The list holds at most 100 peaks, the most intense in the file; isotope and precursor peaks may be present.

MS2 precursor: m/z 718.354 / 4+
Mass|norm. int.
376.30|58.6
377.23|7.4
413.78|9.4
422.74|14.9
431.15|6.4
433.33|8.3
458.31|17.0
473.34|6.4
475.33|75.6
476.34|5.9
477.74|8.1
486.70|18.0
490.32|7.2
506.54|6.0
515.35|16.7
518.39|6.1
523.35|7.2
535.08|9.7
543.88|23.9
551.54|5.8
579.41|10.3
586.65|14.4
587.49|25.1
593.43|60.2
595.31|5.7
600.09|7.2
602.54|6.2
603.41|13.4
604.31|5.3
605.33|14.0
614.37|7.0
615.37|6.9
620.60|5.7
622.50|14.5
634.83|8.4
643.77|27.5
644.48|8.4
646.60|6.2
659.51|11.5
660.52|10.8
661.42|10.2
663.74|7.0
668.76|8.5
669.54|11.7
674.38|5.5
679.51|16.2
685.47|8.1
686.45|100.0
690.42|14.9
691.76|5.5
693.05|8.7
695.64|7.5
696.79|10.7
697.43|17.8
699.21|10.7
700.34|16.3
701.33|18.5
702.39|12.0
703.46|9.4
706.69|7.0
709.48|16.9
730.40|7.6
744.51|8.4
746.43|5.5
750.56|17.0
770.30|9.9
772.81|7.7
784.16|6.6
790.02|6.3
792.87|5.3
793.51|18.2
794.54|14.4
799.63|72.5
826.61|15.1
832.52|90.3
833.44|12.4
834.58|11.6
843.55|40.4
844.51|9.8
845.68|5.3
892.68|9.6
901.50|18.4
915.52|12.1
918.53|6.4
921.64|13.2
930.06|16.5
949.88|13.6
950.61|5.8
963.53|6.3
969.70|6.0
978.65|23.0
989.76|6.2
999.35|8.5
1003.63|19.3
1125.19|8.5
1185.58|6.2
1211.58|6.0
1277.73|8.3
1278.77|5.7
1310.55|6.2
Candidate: (tmt)-GGGSGGGAGGAGGGVTEEQEGFADGFVK(tmt), 99%
Formula: C116[13C]8H190N32[15N]2O44; Share of listed intensity explained: 34%; Cleavages seen: 15 of 27; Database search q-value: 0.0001; Protein match: Transcription factor JunB (JUNB, P17275); Location: 114-141; Precursor neutral mass: 2869.387 Da; Residues the ladder does not order: G1-G7, G9-A11, E17-E20, A23-D24
Fragment annotation:
- 376.30: y1
- 475.33: y2
- 622.50: y3
- 679.51: y4
- 433.33: y6(2+)
- 843.55: y13(2+)
- 921.64: y15(2+)
- 949.88: y16(2+)
- 978.65: y17(2+)
- 659.51: b7
- 730.40: b8
- 915.52: b11
- 543.88: b14(2+)
- 1185.58: b15
- 593.43: b15(2+)
- 643.77: b16(2+)
- 901.50: b20(2+)
- 930.06: b21(2+)
- 1003.63: b22(2+)
- 1125.19: b25(2+)
- 458.31: y2-NH3 or b11(2+)
- 377.23: y1 M+1
- 476.34: y2 M+1

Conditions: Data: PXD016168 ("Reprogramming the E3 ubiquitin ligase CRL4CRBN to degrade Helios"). Source species: Homo sapiens. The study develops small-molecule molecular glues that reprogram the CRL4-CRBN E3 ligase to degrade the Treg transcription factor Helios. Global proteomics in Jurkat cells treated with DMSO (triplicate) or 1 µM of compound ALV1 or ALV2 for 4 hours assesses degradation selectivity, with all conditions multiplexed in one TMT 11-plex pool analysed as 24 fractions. Conditions of this sample: run type: fraction series; strain: Jurkat; material: cells; health: T-cell acute lymphoblastic leukemia cell line; time: 4 hours; tmt channels: vehicle (DMSO) x3, ALV1 1 µM, ALV2 1 µM; fraction: 12. The proteins were cleaved with trypsin. Spectra were recorded on Orbitrap Fusion Lumos using CID fragmentation. The fragment scans are low resolution (about ±0.5 m/z).